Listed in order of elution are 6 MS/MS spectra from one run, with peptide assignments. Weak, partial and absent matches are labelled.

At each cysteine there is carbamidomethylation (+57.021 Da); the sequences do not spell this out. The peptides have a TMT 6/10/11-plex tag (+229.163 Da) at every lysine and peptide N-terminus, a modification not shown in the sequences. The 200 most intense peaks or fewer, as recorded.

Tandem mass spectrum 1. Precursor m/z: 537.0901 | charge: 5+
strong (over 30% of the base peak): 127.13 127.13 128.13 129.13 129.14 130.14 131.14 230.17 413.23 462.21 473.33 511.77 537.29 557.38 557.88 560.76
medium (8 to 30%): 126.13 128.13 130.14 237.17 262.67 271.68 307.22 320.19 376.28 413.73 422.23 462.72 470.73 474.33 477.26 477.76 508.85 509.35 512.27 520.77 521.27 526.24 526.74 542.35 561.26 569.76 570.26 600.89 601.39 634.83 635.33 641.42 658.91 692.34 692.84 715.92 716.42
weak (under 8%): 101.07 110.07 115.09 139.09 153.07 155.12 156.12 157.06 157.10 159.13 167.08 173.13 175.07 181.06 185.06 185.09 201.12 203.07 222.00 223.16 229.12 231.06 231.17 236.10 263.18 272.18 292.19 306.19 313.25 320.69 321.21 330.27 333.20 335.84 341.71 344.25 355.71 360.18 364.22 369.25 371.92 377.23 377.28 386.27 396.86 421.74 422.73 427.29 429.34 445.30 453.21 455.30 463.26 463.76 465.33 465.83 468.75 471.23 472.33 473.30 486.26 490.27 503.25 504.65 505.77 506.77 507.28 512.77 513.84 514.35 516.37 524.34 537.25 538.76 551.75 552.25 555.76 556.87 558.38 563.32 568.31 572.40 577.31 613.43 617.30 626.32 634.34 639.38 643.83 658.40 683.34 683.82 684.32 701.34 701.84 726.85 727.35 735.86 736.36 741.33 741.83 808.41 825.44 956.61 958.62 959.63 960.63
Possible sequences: {"RSPS[+79.9663]ADQSLDDSPSKVPK": "75%", "RS[+79.9663]PSADQSLDDSPSKVPK": "20%"}
Organism: Mus musculus | Neutral mass: 2680.414 Da
Peak annotations for the leading candidate: 376.28 (y1); 473.33 (y2); 237.17 (y2 2+); 572.40 (y3); 465.33 (y4 2+); 508.85 (y5 2+); 557.38 (y6 2+); 371.92 (y6 3+); 600.89 (y7 2+); 658.40 (y8 2+); 715.92 (y9 2+); 386.27 (b1); 473.30 (b2); 462.21 (b6 2+); 526.24 (b7 2+); 569.76 (b8 2+); 683.82 (b10 2+); 741.33 (b11 2+); 455.30 (b2-H2O); 639.38 (b4-H3PO4); 320.19 (b4-H3PO4 2+); 360.18 (b4-H2O 2+); 355.71 (b5-H3PO4 2+); 825.44 (b6-H3PO4); 413.23 (b6-H3PO4 2+); 453.21 (b6-H2O 2+); 477.26 (b7-H3PO4 2+); 520.77 (b8-H3PO4 2+); 560.76 (b8-H2O 2+); 577.31 (b9-H3PO4 2+); 617.30 (b9-H2O 2+); 634.83 (b10-H3PO4 2+); 692.34 (b11-H3PO4 2+); 735.86 (b12-H3PO4 2+); 157.10 (int. SP-CO); 167.08 (int. SP-H2O); 173.13 (int. SL-CO); 175.07 (int. DS-CO); 185.06 (int. DS-H2O); 185.09 (int. SP); 201.12 (int. SL); 203.07 (int. DS); 229.12 (int. LD); 231.06 (int. DD); 427.29 (int. SK-H2O); 445.30 (int. SK); 524.34 (int. PSK-H2O); 542.35 (int. PSK); 641.42 (int. PSKV); 101.07 (Imm-Q); 230.17 (tag ion); 126.13 (reporter ion); 127.13 (reporter ion); 127.13 (reporter ion); 128.13 (reporter ion); 128.13 (reporter ion); 129.13 (reporter ion); 129.14 (reporter ion); 130.14 (reporter ion); 130.14 (reporter ion); 131.14 (reporter ion); 231.17 (tag ion 13C); 320.69 (b4-H3PO4 2+ 13C); 377.28 (y1 13C); 413.73 (b6-H3PO4 2+ 13C); 462.72 (b6 2+ 13C); 465.83 (y4 2+ 13C); 474.33 (y2 13C); 477.76 (b7-H3PO4 2+ 13C); 509.35 (y5 2+ 13C); 521.27 (b8-H3PO4 2+ 13C); 526.74 (b7 2+ 13C); 557.88 (y6 2+ 13C); 558.38 (y6 2+ 13C2); 561.26 (b8-H2O 2+ 13C); 570.26 (b8 2+ 13C); 601.39 (y7 2+ 13C); 635.33 (b10-H3PO4 2+ 13C); 684.32 (b10 2+ 13C); 692.84 (b11-H3PO4 2+ 13C); 716.42 (y9 2+ 13C); 736.36 (b12-H3PO4 2+ 13C); 741.83 (b11 2+ 13C)

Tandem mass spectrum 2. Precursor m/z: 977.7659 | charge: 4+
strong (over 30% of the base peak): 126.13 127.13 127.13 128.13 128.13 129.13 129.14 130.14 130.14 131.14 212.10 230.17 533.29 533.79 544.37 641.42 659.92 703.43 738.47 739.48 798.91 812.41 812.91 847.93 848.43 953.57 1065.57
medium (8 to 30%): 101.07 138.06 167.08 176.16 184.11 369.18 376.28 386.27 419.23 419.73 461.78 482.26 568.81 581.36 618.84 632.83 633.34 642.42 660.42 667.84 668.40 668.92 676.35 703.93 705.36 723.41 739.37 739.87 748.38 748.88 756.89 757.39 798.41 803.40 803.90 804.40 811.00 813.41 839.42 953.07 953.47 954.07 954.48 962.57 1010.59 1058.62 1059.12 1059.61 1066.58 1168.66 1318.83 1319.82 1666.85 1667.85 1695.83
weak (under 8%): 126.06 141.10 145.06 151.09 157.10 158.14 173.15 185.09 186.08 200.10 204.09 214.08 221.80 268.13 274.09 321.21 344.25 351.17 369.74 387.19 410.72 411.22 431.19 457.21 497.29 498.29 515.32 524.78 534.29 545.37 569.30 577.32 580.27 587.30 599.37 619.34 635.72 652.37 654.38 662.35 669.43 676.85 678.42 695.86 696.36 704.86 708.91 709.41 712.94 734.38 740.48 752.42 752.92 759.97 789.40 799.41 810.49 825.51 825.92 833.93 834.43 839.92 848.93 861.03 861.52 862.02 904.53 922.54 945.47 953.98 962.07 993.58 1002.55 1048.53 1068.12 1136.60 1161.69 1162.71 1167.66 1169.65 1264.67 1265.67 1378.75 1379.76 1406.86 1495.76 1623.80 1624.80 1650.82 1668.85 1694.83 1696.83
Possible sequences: {"REHANIDAQSGSQAPNPSTTISPGKS[+79.9663]PPPAK": "75%", "REHANIDAQSGSQAPNPSTTIS[+79.9663]PGKSPPPAK": "25%"}
Organism: Mus musculus | Neutral mass: 3907.034 Da
Peak annotations for the leading candidate: 376.28 (y1); 544.37 (y3); 641.42 (y4); 321.21 (y4 2+); 738.47 (y5); 369.74 (y5 2+); 708.91 (y9 2+); 752.42 (y10 2+); 386.27 (b1); 515.32 (b2); 652.37 (b3); 723.41 (b4); 419.23 (b5 2+); 1065.57 (b7); 533.29 (b7 2+); 1136.60 (b8); 568.81 (b8 2+); 1264.67 (b9); 632.83 (b9 2+); 676.35 (b10 2+); 704.86 (b11 2+); 1495.76 (b12); 748.38 (b12 2+); 1623.80 (b13); 812.41 (b13 2+); 847.93 (b14 2+); 953.47 (b16 2+); 1318.83 (y9-H3PO4); 659.92 (y9-H3PO4 2+); 703.43 (y10-H3PO4 2+); 759.97 (y11-H3PO4 2+); 810.49 (y12-H3PO4 2+); 861.03 (y13-H3PO4 2+); 953.07 (y15-H3PO4 2+); 1058.62 (y17-H3PO4 2+); 498.29 (b2-NH3); 410.72 (b5-NH3 2+); 1048.53 (b7-NH3); 524.78 (b7-NH3 2+); 667.84 (b10-NH3 2+); 695.86 (b11-H2O 2+); 739.37 (b12-H2O 2+); 803.40 (b13-H2O 2+); 803.90 (b13-NH3 2+); 839.42 (b14-NH3 2+); 145.06 (int. SG); 157.10 (int. PS-CO); 167.08 (int. PS-H2O); 184.11 (int. PN-CO); 185.09 (int. PS); 200.10 (int. AQ); 212.10 (int. PN); 387.19 (int. PSTT); 587.30 (int. PSTTIS); 599.37 (int. SPGK); 101.07 (Imm-Q); 230.17 (tag ion); 126.13 (reporter ion); 127.13 (reporter ion); 127.13 (reporter ion); 128.13 (reporter ion); 128.13 (reporter ion); 129.13 (reporter ion); 129.14 (reporter ion); 130.14 (reporter ion); 130.14 (reporter ion); 131.14 (reporter ion); 419.73 (b5 2+ 13C); 533.79 (b7 2+ 13C); 534.29 (b7 2+ 13C2); 545.37 (y3 13C); 569.30 (b8 2+ 13C); 633.34 (b9 2+ 13C); 642.42 (y4 13C); 660.42 (y9-H3PO4 2+ 13C); 676.85 (b10 2+ 13C); 696.36 (b11-H2O 2+ 13C); 703.93 (y10-H3PO4 2+ 13C); 709.41 (y9 2+ 13C); 739.48 (y5 13C); 739.87 (b12-H2O 2+ 13C); 740.48 (y5 13C2); 748.88 (b12 2+ 13C); 752.92 (y10 2+ 13C); 804.40 (b13-NH3 2+ 13C); 812.91 (b13 2+ 13C); 813.41 (b13 2+ 13C2); 839.92 (b14-NH3 2+ 13C); 848.43 (b14 2+ 13C); 848.93 (b14 2+ 13C2); 861.52 (y13-H3PO4 2+ 13C); 862.02 (y13-H3PO4 2+ 13C2); 953.98 (b16 2+ 13C); 1059.12 (y17-H3PO4 2+ 13C); 1059.61 (y17-H3PO4 2+ 13C2); 1066.58 (b7 13C); 1265.67 (b9 13C); 1319.82 (y9-H3PO4 13C); 1624.80 (b13 13C)

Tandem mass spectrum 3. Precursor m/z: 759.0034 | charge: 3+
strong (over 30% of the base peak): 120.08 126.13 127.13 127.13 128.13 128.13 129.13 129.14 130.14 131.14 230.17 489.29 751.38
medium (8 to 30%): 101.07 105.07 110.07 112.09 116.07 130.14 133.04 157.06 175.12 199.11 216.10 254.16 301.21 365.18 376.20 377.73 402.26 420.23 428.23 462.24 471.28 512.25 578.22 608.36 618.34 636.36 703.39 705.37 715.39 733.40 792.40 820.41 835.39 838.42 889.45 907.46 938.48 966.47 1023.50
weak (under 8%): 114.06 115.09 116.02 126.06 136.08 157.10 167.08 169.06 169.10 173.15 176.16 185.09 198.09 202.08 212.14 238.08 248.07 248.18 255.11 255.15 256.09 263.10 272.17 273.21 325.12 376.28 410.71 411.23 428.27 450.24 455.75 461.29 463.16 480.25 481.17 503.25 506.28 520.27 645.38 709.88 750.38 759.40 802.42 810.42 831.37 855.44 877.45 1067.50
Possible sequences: {"ATSFDSQGSCSSPRPPST[+79.9663]P": "85%", "ATSFDSQGSCSSPRPPS[+79.9663]TP": "15%"}
Mass error: +2.5 ppm | Organism: Mus musculus | Neutral mass: 2273.988 Da
Peak annotations for the leading candidate: 116.07 (y1); 481.17 (y4); 578.22 (y5); 831.37 (y7); 301.21 (b1); 402.26 (b2); 489.29 (b3); 636.36 (b4); 751.38 (b5); 838.42 (b6); 966.47 (b7); 1023.50 (b8); 199.11 (y2-H3PO4); 463.16 (y4-H2O); 480.25 (y5-H3PO4); 733.40 (y7-H3PO4); 907.46 (y9-H3PO4); 1067.50 (y10-H3PO4); 471.28 (b3-H2O); 820.41 (b6-H2O); 273.21 (a1); 461.29 (a3); 608.36 (a4); 810.42 (a6); 938.48 (a7); 157.10 (int. SP-CO); 167.08 (int. SP-H2O); 185.09 (int. SP); 198.09 (int. SQ-H2O); 216.10 (int. SQ); 248.07 (int. SC); 254.16 (int. PR); 263.10 (int. FD); 428.23 (int. SSPR); 101.07 (Imm-Q); 112.09 (Imm-R-NH3); 120.08 (Imm-F); 133.04 (Imm-C(cam)); 230.17 (tag ion); 126.13 (reporter ion); 127.13 (reporter ion); 127.13 (reporter ion); 128.13 (reporter ion); 128.13 (reporter ion); 129.13 (reporter ion); 129.14 (reporter ion); 130.14 (reporter ion); 130.14 (reporter ion); 131.14 (reporter ion)

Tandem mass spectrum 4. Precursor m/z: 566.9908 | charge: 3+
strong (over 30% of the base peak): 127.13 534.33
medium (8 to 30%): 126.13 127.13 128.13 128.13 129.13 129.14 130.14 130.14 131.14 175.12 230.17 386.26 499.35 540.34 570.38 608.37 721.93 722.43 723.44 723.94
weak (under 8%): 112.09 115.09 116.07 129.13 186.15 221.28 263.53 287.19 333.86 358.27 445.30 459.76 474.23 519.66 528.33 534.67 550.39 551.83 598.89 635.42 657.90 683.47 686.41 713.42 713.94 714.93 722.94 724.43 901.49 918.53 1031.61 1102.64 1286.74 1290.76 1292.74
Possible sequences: {"GVIAISKS[+79.9663]TER": "80%", "GVIAIS[+79.9663]KSTER": "10%", "GVIAISKST[+79.9663]ER": "10%"}
Organism: Mus musculus | Neutral mass: 1697.951 Da
Peak annotations for the leading candidate: 175.12 (y1); 287.19 (b1); 386.26 (b2); 499.35 (b3); 570.38 (b4); 683.47 (b5); 474.23 (y4-H3PO4); 918.53 (y6-H3PO4); 459.76 (y6-H3PO4 2+); 1031.61 (y7-H3PO4); 1102.64 (y8-H3PO4); 551.83 (y8-H3PO4 2+); 608.37 (y9-H3PO4 2+); 657.90 (y10-H3PO4 2+); 598.89 (b8-H3PO4 2+); 713.94 (b10-H3PO4 2+); 358.27 (a2); 534.33 (prec-H3PO4 3+); 445.30 (int. SK); 112.09 (Imm-R-NH3); 230.17 (tag ion); 126.13 (reporter ion); 127.13 (reporter ion); 127.13 (reporter ion); 128.13 (reporter ion); 128.13 (reporter ion); 129.13 (reporter ion); 129.13 (reporter ion); 129.14 (reporter ion); 130.14 (reporter ion); 130.14 (reporter ion); 131.14 (reporter ion); 534.67 (prec-H3PO4 3+ 13C)

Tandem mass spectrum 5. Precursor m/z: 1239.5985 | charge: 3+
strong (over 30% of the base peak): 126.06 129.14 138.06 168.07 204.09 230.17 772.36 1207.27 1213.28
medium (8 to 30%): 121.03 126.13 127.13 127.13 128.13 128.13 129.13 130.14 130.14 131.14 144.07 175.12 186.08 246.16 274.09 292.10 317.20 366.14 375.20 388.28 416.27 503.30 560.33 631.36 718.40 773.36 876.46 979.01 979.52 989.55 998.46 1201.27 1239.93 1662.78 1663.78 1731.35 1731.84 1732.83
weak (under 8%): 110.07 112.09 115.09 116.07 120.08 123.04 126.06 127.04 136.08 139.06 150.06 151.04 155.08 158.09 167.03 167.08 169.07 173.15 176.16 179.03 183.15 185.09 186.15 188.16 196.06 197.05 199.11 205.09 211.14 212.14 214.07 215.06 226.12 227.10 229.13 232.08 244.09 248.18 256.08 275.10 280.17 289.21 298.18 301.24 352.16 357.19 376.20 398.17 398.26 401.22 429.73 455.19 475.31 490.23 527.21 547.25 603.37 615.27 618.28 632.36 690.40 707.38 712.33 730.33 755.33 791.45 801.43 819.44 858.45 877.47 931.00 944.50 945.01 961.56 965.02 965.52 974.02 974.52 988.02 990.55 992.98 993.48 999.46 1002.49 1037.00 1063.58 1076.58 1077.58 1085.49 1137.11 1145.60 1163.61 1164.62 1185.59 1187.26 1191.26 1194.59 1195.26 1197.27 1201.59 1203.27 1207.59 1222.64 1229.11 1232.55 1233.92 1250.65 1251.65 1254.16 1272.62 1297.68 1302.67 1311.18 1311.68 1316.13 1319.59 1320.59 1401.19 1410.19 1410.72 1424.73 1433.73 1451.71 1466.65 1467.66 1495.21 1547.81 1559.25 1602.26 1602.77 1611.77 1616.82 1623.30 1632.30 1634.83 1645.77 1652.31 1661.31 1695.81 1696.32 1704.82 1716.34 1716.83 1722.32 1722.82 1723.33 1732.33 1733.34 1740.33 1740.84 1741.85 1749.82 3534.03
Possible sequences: {"SVSGASTGLSSSPLSSPRS[+79.9663]PVFSFSPEPGAGDEAR": "95%"}
Mass error: +4.5 ppm | Organism: Mus musculus | Neutral mass: 3715.774 Da
Peak annotations: 175.12 (y1); 246.16 (y2); 375.20 (y3); 490.23 (y4); 547.25 (y5); 618.28 (y6); 772.36 (y8); 998.46 (y10); 1085.49 (y11); 1232.55 (y12); 1319.59 (y13); 1466.65 (y14); 1662.78 (y16); 317.20 (b1); 416.27 (b2); 503.30 (b3); 560.33 (b4); 631.36 (b5); 718.40 (b6); 819.44 (b7); 876.46 (b8); 989.55 (b9); 1076.58 (b10); 1163.61 (b11); 1250.65 (b12); 1547.81 (b15); 944.50 (b18 2+); 158.09 (y1-NH3); 229.13 (y2-NH3); 357.19 (y3-H2O); 755.33 (y8-NH3); 1645.77 (y16-NH3); 992.98 (y19-H3PO4 2+); 398.26 (b2-H2O); 801.43 (b7-H2O); 858.45 (b8-H2O); 1145.60 (b11-H2O); 1616.82 (b16-H2O); 979.01 (b19-H3PO4 2+); 1311.18 (b25-H3PO4 2+); 289.21 (a1); 388.28 (a2); 475.31 (a3); 603.37 (a5); 690.40 (a6); 791.45 (a7); 961.56 (a9); 1233.92 (prec-NH3 3+); 226.12 (int. PGA); 244.09 (int. AGD); 280.17 (int. SPL-H2O); 298.18 (int. SPL); 398.17 (int. PGAGD); 527.21 (int. PGAGDE); 112.09 (Imm-R-NH3); 120.08 (Imm-F); 230.17 (tag ion); 126.13 (reporter ion); 127.13 (reporter ion); 127.13 (reporter ion); 128.13 (reporter ion); 128.13 (reporter ion); 129.13 (reporter ion); 129.14 (reporter ion); 130.14 (reporter ion); 130.14 (reporter ion); 131.14 (reporter ion); 376.20 (y3 13C); 632.36 (b5 13C); 773.36 (y8 13C); 877.47 (b8 13C); 945.01 (b18 2+ 13C); 979.52 (b19-H3PO4 2+ 13C); 990.55 (b9 13C); 993.48 (y19-H3PO4 2+ 13C); 999.46 (y10 13C); 1077.58 (b10 13C); 1164.62 (b11 13C); 1251.65 (b12 13C); 1311.68 (b25-H3PO4 2+ 13C); 1320.59 (y13 13C); 1467.66 (y14 13C); 1663.78 (y16 13C)

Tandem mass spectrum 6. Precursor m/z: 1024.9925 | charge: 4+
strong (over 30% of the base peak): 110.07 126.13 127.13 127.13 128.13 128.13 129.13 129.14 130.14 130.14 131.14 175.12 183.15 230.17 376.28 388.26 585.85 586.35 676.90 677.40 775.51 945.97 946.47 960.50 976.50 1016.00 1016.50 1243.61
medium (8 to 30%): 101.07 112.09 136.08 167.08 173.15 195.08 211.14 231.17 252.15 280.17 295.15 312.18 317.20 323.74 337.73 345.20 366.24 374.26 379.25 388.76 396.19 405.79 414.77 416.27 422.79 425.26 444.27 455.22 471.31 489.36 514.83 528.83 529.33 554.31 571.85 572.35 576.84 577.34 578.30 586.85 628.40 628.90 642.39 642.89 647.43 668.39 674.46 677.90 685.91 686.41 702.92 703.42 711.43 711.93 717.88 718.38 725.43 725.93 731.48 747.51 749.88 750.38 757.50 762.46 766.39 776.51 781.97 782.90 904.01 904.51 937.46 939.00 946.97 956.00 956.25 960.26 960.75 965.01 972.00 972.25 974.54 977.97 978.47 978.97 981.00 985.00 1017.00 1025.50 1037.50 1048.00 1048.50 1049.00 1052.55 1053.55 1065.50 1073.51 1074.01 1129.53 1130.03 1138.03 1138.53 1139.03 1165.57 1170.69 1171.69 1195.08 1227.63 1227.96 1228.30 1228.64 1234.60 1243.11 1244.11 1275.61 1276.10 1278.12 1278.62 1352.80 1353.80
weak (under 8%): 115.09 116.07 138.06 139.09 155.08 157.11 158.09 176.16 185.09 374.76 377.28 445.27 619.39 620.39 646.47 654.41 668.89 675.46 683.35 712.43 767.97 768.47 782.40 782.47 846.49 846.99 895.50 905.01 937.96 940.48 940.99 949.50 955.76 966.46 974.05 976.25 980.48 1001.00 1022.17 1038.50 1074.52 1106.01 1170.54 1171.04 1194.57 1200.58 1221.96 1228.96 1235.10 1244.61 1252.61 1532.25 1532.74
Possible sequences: {"SKTPPSNLS[+79.9663]PIEDAS[+79.9663]PTEELRQAAEM[+15.9949]EELHR": "95%"}
Mass error: +3.5 ppm | Organism: Mus musculus | Neutral mass: 4095.941 Da
Peak annotations: 175.12 (y1); 312.18 (y2); 425.26 (y3); 554.31 (y4); 683.35 (y5); 749.88 (y12 2+); 977.97 (y16 2+); 317.20 (b1); 674.46 (b2); 337.73 (b2 2+); 775.51 (b3); 388.26 (b3 2+); 528.83 (b6 2+); 1170.69 (b7); 585.85 (b7 2+); 642.39 (b8 2+); 157.11 (y1-H2O); 158.09 (y1-NH3); 295.15 (y2-NH3); 766.39 (y6-CH4SO); 966.46 (y8-CH4SO); 1037.50 (y9-CH4SO); 1165.57 (y10-CH4SO); 717.88 (y12-CH4SO 2+); 945.97 (y16-CH4SO 2+); 1048.00 (y18-H3PO4 2+); 757.50 (b3-H2O); 379.25 (b3-H2O 2+); 576.84 (b7-H2O 2+); 1352.80 (b9-H3PO4); 676.90 (b9-H3PO4 2+); 725.43 (b10-H3PO4 2+); 781.97 (b11-H3PO4 2+); 846.49 (b12-H3PO4 2+); 904.01 (b13-H3PO4 2+); 646.47 (a2); 747.51 (a3); 396.19 (int. PPSN); 455.22 (int. PIED); 101.07 (Imm-Q); 110.07 (Imm-H); 112.09 (Imm-R-NH3); 230.17 (tag ion); 126.13 (reporter ion); 127.13 (reporter ion); 127.13 (reporter ion); 128.13 (reporter ion); 128.13 (reporter ion); 129.13 (reporter ion); 129.14 (reporter ion); 130.14 (reporter ion); 130.14 (reporter ion); 131.14 (reporter ion); 231.17 (tag ion 13C); 388.76 (b3 2+ 13C); 529.33 (b6 2+ 13C); 577.34 (b7-H2O 2+ 13C); 586.35 (b7 2+ 13C); 586.85 (b7 2+ 13C2); 642.89 (b8 2+ 13C); 675.46 (b2 13C); 677.40 (b9-H3PO4 2+ 13C); 677.90 (b9-H3PO4 2+ 13C2); 718.38 (y12-CH4SO 2+ 13C); 725.93 (b10-H3PO4 2+ 13C); 750.38 (y12 2+ 13C); 776.51 (b3 13C); 782.47 (b11-H3PO4 2+ 13C); 846.99 (b12-H3PO4 2+ 13C); 904.51 (b13-H3PO4 2+ 13C); 905.01 (b13-H3PO4 2+ 13C2); 946.47 (y16-CH4SO 2+ 13C); 946.97 (y16-CH4SO 2+ 13C2); 978.47 (y16 2+ 13C); 978.97 (y16 2+ 13C2); 1038.50 (y9-CH4SO 13C); 1048.50 (y18-H3PO4 2+ 13C); 1049.00 (y18-H3PO4 2+ 13C2); 1171.69 (b7 13C); 1353.80 (b9-H3PO4 13C)

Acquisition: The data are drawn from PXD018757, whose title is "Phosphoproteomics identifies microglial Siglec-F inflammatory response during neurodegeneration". Sample source (organism): Mus musculus. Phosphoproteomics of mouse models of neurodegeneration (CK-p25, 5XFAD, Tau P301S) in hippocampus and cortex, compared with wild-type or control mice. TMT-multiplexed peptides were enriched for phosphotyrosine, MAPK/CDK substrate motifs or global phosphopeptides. Conditions of this sample: method: TMT labelled, phosphopeptide enrichment, LC-MS/MS. Protease used: trypsin. Frag. method: HCD.